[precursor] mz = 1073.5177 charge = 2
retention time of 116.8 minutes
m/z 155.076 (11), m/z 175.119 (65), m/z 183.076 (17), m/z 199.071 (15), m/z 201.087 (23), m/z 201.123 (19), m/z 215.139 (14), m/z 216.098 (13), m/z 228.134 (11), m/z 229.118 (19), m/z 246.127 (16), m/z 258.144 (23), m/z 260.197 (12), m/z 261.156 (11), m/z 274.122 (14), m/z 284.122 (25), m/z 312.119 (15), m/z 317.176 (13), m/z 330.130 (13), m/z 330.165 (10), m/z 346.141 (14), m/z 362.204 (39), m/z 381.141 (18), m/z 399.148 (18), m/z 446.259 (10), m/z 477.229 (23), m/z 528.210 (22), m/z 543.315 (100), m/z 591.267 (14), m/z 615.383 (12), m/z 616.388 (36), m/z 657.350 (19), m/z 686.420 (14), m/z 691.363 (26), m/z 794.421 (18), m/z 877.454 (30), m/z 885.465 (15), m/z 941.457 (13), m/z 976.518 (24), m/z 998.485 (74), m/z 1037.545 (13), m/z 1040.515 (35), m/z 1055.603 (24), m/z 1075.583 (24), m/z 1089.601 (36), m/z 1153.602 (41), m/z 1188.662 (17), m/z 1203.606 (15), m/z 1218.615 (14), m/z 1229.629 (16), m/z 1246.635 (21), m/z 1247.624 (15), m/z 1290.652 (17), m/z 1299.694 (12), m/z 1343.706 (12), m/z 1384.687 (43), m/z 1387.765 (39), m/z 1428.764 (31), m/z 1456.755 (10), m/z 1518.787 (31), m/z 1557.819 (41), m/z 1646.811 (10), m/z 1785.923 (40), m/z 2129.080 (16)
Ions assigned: b2-18 (183.076) | b2 (201.087) | y2 (260.197) | int. PGE (284.122) | b3-18 (312.119) | b3 (330.130) | b4-18 (399.148) | y4 (446.259) | y5 (543.315) | y7 (794.421) | y8-64 (877.454) | y8 (941.457) | y9-64 (976.518) | y9 (1040.515) | y10-64 (1089.601) | y10 (1153.602) | y13-64 (1387.765)
Leading candidate: EAESFMAQVIVM(ox)NHPGEIK
Probability correct: 0.99
Other contenders: n/a
Modifications: oxidation on M12
Elemental formula: C93H148N24O30S2
Precursor mass error: -1.2 ppm
Intensity explained: 32%
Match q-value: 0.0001
Species: Schistosoma mansoni
Residues the ladder does not order: E1-A2, S4-V9, N13-H14, G16-E17, I18-K19
Likely co-fragmented peptide: LDGNMVVRPYTPITLDSQK [z=2] - b2 (229.118) | y3 (362.204) | y4 (477.229) | y6 (691.363) | b8 (885.465) | b11 (1246.635) | b14 (1557.819) | b16 (1785.923)

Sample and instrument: The sample was prepared from Schistosoma mansoni. Conditions of this sample: material: male head; time: adult, 45 days after mouse infection; sex: male. The digestion used trypsin.